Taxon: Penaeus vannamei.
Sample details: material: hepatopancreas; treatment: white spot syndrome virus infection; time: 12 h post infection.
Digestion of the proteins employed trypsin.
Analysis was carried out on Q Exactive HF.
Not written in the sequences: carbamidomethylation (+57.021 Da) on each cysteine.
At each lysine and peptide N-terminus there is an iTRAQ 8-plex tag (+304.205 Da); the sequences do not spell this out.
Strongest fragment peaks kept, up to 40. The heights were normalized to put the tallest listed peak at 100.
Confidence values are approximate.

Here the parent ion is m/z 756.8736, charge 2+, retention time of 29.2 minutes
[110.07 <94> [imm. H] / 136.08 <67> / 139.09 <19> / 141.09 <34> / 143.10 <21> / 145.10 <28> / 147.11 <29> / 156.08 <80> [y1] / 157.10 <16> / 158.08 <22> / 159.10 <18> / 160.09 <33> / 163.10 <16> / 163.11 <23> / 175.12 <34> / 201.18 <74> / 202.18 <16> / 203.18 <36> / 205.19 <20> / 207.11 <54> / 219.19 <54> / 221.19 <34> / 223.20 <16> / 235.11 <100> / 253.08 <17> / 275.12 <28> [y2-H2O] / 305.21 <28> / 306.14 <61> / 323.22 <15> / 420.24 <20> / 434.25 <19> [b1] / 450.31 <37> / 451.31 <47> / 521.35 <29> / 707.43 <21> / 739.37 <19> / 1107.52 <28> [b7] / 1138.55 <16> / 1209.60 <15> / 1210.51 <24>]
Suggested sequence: EGETWAELHH
Confidence: 35%
Other candidates: none found
Measured neutral mass: 1511.733 Da